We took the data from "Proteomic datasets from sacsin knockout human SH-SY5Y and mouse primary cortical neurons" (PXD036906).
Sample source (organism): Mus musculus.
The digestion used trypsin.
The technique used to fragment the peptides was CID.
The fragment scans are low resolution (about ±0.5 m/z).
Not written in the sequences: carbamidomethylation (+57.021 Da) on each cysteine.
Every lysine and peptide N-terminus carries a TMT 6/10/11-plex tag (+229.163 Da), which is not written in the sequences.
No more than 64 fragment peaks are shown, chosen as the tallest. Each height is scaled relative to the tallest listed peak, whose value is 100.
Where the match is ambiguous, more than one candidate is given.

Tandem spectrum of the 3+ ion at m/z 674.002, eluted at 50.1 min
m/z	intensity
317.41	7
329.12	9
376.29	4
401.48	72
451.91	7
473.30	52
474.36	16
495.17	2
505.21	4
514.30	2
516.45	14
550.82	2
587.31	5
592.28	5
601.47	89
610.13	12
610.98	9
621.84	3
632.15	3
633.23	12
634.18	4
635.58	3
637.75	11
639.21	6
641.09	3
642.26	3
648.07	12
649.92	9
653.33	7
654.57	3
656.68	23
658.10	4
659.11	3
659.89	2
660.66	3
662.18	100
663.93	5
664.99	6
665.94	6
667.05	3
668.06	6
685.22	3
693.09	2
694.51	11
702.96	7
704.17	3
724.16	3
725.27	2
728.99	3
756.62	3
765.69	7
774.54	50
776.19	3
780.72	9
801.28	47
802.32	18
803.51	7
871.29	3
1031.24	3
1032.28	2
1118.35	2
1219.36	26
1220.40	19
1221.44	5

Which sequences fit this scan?
YTTEFCSTPACPK
Est. probability: 0.99

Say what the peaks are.
376.29: y1, 401.48: y5 2+, 451.91: y6 2+, 473.30: y2, 474.36: y2 isotope, 495.17: y7 2+, 516.45: b6 2+, 601.47: b8-H2O 2+, 610.13: b8 2+, 633.23: y3, 634.18: y3 isotope, 649.92: b9-H2O 2+, 694.51: b10 2+, 724.16: b4, 774.54: b11 2+, 801.28: y5, 802.32: y5 isotope, 871.29: b5, 1031.24: b6, 1032.28: b6 isotope, 1118.35: b7, 1219.36: b8, 1220.40: b8 isotope

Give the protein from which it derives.
Tissue-type plasminogen activator (Plat, P11214), residues 195 to 207.